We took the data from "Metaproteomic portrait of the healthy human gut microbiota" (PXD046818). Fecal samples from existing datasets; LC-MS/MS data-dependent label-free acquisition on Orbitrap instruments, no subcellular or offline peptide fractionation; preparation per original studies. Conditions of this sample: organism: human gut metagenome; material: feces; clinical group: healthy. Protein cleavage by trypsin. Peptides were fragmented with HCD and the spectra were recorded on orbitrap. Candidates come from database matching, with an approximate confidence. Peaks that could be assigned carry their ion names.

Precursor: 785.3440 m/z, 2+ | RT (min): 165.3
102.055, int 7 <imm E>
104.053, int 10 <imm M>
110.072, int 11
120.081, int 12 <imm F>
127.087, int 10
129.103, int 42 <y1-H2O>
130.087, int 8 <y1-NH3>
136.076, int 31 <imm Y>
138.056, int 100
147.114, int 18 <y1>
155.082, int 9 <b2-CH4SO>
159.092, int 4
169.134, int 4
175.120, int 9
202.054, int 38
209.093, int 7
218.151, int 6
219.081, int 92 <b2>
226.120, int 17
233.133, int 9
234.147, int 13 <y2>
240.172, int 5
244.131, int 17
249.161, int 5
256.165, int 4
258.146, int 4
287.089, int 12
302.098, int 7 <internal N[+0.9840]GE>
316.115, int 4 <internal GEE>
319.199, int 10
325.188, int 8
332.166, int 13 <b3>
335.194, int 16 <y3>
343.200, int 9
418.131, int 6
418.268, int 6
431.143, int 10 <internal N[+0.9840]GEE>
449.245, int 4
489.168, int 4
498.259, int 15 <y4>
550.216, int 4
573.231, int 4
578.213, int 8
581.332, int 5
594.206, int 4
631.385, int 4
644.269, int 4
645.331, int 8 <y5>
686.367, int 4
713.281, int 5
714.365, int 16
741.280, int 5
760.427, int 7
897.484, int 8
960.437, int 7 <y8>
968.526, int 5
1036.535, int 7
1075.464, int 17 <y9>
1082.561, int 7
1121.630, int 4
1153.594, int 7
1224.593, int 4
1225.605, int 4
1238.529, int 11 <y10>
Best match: AM[+15.9949]IYN[+0.9840]GEEFYTSK
ID confidence: secure, 99%
Modifications: oxidation on M2 and deamidation on N5 | Formula: C70H100N14O25S | Error: +1.9 ppm | Matched intensity: 45% | Backbone bonds with an ion: 9 of 12 | Neutral mass: 1568.673 Da